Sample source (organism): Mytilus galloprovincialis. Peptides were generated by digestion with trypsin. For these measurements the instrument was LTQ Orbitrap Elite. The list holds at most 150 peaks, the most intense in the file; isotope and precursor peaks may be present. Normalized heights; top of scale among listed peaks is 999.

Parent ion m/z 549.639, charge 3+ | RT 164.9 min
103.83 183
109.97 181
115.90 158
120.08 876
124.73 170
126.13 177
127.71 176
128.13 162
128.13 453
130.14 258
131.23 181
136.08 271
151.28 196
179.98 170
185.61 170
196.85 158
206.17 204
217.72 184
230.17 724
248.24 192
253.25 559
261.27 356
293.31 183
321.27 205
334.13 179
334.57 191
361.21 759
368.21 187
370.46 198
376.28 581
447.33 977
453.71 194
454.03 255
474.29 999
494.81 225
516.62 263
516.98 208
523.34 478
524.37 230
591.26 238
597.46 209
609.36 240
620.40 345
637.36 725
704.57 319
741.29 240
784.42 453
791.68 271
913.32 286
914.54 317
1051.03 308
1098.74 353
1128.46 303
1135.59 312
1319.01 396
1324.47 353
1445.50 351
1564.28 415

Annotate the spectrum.
376.28 = y1 +K[TMT6plex], 523.34 = y2 +F, 620.40 = y3 +P, 361.21 = b1 +[TMT6plex]-M, 474.29 = b2 +I, 637.36 = b3 +Y, 784.42 = b4 +F, 609.36 = a3, 120.08 = immonium F, 136.08 = immonium Y, 230.17 = tag ion, 126.13 = reporter ion, 128.13 = reporter ion, 128.13 = reporter ion, 130.14 = reporter ion

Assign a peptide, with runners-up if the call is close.
1) [TMT6plex]-MIYFENPFK[TMT6plex] (0.99)

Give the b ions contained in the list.
b1, b2, b3 and b4.